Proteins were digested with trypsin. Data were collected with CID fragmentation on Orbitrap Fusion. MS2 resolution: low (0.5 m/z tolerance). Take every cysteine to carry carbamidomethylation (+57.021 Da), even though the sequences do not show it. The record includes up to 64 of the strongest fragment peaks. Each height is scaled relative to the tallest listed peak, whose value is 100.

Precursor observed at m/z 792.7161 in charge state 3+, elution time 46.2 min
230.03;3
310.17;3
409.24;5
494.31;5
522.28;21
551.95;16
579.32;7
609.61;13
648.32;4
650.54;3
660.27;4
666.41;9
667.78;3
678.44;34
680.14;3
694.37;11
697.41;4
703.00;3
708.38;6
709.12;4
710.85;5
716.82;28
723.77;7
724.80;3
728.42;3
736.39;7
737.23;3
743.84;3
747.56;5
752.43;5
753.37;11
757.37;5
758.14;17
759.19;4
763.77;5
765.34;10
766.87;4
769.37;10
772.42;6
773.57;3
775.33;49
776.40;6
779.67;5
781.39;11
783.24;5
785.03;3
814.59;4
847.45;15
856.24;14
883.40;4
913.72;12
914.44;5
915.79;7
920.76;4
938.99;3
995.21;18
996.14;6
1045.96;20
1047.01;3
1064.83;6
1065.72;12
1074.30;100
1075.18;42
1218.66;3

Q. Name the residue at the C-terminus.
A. It is arginine (R).

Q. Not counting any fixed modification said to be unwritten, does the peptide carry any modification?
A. The answer is no.

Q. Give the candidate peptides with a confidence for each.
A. TQGTYDQHLDDIERICQQR
Reliability: 0.99
Other possibilities: none

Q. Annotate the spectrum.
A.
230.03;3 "b2"
310.17;3 "unassigned"
409.24;5 "unassigned"
494.31;5 "unassigned"
522.28;21 "unassigned"
551.95;16 "y8++"
579.32;7 "unassigned"
609.61;13 "y9++ or y14+++"
648.32;4 "b6-H2O"
650.54;3 "unassigned"
660.27;4 "unassigned"
666.41;9 "b6"
667.78;3 "unassigned"
678.44;34 "unassigned"
680.14;3 "unassigned"
694.37;11 "b12++"
697.41;4 "unassigned"
703.00;3 "unassigned"
708.38;6 "unassigned"
709.12;4 "unassigned"
710.85;5 "unassigned"
716.82;28 "unassigned"
723.77;7 "unassigned"
724.80;3 "unassigned"
728.42;3 "unassigned"
736.39;7 "unassigned"
737.23;3 "unassigned"
743.84;3 "unassigned"
747.56;5 "unassigned"
752.43;5 "unassigned"
753.37;11 "y18-H2O+++ or y18-NH3+++"
757.37;5 "unassigned"
758.14;17 "unassigned"
759.19;4 "unassigned"
763.77;5 "unassigned"
765.34;10 "unassigned"
766.87;4 "unassigned"
769.37;10 "unassigned"
772.42;6 "unassigned"
773.57;3 "unassigned"
775.33;49 "unassigned"
776.40;6 "unassigned"
779.67;5 "unassigned"
781.39;11 "unassigned"
783.24;5 "unassigned"
785.03;3 "unassigned"
814.59;4 "unassigned"
847.45;15 "unassigned"
856.24;14 "y13++"
883.40;4 "unassigned"
913.72;12 "y14++"
914.44;5 "b8-NH3"
915.79;7 "unassigned"
920.76;4 "unassigned"
938.99;3 "unassigned"
995.21;18 "y15++"
996.14;6 "unassigned"
1045.96;20 "y16++"
1047.01;3 "unassigned"
1064.83;6 "unassigned"
1065.72;12 "unassigned"
1074.30;100 "y17++"
1075.18;42 "unassigned"
1218.66;3 "unassigned"

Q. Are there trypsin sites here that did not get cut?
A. Cleavage was missed after R14, for a total of 1.